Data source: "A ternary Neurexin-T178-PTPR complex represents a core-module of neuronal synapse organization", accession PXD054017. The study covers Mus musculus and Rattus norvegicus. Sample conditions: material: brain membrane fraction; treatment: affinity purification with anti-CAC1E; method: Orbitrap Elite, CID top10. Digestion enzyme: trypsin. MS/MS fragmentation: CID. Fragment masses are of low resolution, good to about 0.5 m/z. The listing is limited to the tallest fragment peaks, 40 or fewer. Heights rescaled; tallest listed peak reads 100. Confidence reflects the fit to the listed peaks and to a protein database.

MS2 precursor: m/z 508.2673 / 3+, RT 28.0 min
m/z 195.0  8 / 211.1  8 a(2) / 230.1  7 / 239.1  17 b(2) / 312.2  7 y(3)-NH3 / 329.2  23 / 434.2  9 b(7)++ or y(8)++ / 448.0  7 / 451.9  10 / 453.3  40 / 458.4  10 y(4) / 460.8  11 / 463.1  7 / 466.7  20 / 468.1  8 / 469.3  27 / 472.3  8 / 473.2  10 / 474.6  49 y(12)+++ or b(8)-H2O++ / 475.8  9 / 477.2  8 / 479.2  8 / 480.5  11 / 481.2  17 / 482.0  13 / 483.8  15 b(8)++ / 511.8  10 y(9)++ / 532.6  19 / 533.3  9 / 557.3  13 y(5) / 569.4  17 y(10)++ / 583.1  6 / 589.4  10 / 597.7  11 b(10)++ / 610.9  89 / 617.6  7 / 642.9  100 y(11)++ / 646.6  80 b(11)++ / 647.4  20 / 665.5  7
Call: THM[Oxidation]DRPLVVEPGR
Posterior probability: 0.99
Modified residues: oxidation on M3 | Molecular formula: C64H107N21O20S | Calculated mass: 1521.7722 Da | Error: +5.2 ppm | Matched intensity: 45% | Cleavages seen: 7 of 12 | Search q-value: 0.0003 | Neutral mass: 1521.780 Da